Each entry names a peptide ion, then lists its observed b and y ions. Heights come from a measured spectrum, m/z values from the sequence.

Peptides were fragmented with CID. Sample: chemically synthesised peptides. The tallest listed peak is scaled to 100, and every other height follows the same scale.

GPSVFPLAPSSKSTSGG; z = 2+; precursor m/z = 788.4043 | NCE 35
	341.182, 1% b4
	488.250, 7% b5
	536.267, 2% y6
	544.783, 4% y12^2
	585.303, 2% b6
	618.317, 12% y13^2
	623.299, 2% y7
	667.851, 2% y14^2
	678.862, 4% b14^2
	698.387, 9% b7
	710.332, 2% y8
	711.367, 2% y15^2
	722.378, 5% b15^2
	750.888, 4% b16^2
	759.894, 5% y16^2
	769.424, 34% b8
	807.384, 50% y9
	866.477, 1% b9
	878.421, 17% y10
	953.509, 2% b10
	991.505, 4% y11
	1088.558, 100% y12
	1168.636, 1% b12
	1235.627, 19% y13
	1334.695, 1% y14
	1356.716, 1% b14

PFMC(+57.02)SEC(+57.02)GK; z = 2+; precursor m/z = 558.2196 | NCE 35
	204.134, 2% y2
	245.128, 35% b2
	364.165, 10% y3
	376.169, 6% b3
	436.159, 9% y7^2
	493.208, 8% y4
	509.693, 4% y8^2
	536.200, 20% b4
	580.240, 16% y5
	623.232, 2% b5
	740.270, 37% y6
	752.274, 3% b6
	871.311, 100% y7
	969.326, 5% b8
	1018.379, 20% y8

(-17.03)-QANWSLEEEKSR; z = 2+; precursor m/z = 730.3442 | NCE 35
	262.151, 12% y2
	297.119, 21% b3
	390.246, 24% y3
	445.733, 4% y7^2
	483.199, 50% b4
	489.249, 12% y8^2
	519.289, 36% y4
	570.231, 16% b5
	582.288, 27% y9^2
	599.772, 3% b10^2
	639.310, 35% y10^2
	648.331, 59% y5
	674.828, 2% y11^2
	683.315, 3% b6
	777.374, 84% y6
	812.357, 6% b7
	890.458, 65% y7
	941.400, 3% b8
	977.490, 100% y8
	1070.443, 1% b9
	1163.569, 3% y9
	1285.570, 3% b11

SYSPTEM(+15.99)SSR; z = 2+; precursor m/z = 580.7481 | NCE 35
	251.103, 27% b2
	338.135, 29% b3
	349.183, 3% y3
	412.184, 45% y7^2
	455.700, 100% y8^2
	496.218, 5% y4
	537.232, 2% y9^2
	625.261, 3% y5
	665.278, 3% b6
	726.309, 3% y6
	812.313, 2% b7
	823.361, 75% y7
	899.345, 1% b8
	910.393, 72% y8

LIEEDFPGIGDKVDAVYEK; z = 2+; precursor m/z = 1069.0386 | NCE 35
	356.218, 3% b3
	439.219, 11% y3
	485.261, 2% b4
	538.287, 3% y4
	600.288, 8% b5
	609.324, 19% y5
	618.827, 3% y11^2
	647.338, 2% y12^2
	695.864, 12% y13^2
	724.351, 10% y6
	747.356, 8% b6
	769.398, 33% y14^2
	823.420, 6% y7
	826.912, 8% y15^2
	844.409, 1% b7
	849.933, 3% b16^2
	891.433, 12% y16^2
	901.430, 4% b8
	931.465, 1% b17^2
	951.515, 19% y8
	955.955, 17% y17^2
	995.986, 4% b18^2
	1012.497, 5% y18^2
	1014.514, 17% b9
	1123.563, 40% y10
	1186.563, 4% b11
	1236.647, 5% y11
	1293.668, 13% y12
	1314.658, 1% b12
	1390.721, 100% y13
	1413.726, 10% b13
	1528.753, 29% b14
	1537.790, 29% y14
	1599.790, 4% b15
	1652.817, 5% y15
	1698.859, 17% b16
	1781.859, 2% y16
	1861.922, 6% b17
	1910.902, 2% y17
	1990.964, 4% b18

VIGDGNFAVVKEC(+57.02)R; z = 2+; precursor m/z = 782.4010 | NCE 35
	335.150, 31% y2
	385.208, 5% b4
	431.234, 2% y7^2
	464.192, 25% y3
	504.768, 2% y8^2
	556.273, 3% b6
	561.790, 2% y9^2
	590.301, 100% y10^2
	592.287, 51% y4
	615.330, 1% b12^2
	647.814, 12% y11^2
	676.325, 94% y12^2
	691.356, 67% y5
	703.341, 6% b7
	732.867, 26% y13^2
	774.378, 28% b8
	790.424, 29% y6
	861.461, 45% y7
	873.446, 10% b9
	972.515, 9% b10
	1008.530, 20% y8
	1100.610, 3% b11
	1122.572, 6% y9
	1179.594, 14% y10
	1229.652, 17% b12
	1294.621, 2% y11
	1351.642, 24% y12
	1389.683, 2% b13

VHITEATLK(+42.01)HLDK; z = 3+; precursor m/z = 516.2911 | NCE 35
	237.135, 24% b2
	256.645, 1% y4^2
	262.140, 4% y2
	326.177, 1% b6^2
	341.698, 3% y5^2
	350.219, 9% b3
	375.224, 4% y3
	376.701, 1% b7^2
	398.240, 3% y6^2
	448.764, 4% y7^2
	451.266, 1% b4
	484.282, 10% y8^2
	548.803, 3% y9^2
	580.309, 3% b5
	586.825, 5% b10^2
	599.327, 15% y10^2
	643.367, 4% b11^2
	651.346, 6% b6
	655.869, 100% y11^2
	682.388, 14% y5
	700.880, 14% b12^2
	724.399, 6% y12^2
	752.394, 4% b7
	795.472, 5% y6
	865.478, 1% b8
	896.520, 3% y7
	967.557, 1% y8
	1035.583, 1% b9